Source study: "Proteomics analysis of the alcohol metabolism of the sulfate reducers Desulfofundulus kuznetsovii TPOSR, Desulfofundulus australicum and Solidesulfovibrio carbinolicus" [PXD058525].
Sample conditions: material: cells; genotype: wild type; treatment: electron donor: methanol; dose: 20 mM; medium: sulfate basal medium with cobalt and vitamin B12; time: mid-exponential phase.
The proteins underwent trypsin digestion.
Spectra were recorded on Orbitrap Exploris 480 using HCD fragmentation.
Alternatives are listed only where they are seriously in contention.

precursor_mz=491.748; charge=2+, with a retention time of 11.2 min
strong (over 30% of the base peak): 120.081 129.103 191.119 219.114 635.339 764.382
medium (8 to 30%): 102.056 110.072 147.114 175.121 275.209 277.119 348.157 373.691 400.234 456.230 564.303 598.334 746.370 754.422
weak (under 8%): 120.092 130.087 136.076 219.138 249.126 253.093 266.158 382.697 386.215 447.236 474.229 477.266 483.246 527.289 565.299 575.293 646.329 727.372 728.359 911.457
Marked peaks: y1 +K at 147.11, y2 +K at 275.21, y4 +SD at 477.27, y5 +S at 564.30, y6 +A at 635.34, y7 +E at 764.38, y7^2+ at 382.70, y8 +F at 911.46, y8^2+ at 456.23, b2 +AF at 219.11, b3 +E at 348.16, y1-H2O at 129.10, y1-NH3 at 130.09, y7-H2O at 746.37, y7-H2O^2+ at 373.69, a2 at 191.12, int FE-CO at 249.13, int FE at 277.12, imm E at 102.06, imm F at 120.08
Plausible peptides: {"AFEASSDKK": "99%"}
Modifications: none
Matched intensity: 81%
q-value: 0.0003
Source protein: Riboflavin biosynthesis protein RibBA (ribBA, A0A4P6HU99)
Cleavage: one end was not made by the enzyme
Order not fixed by the main ion series: S6-D7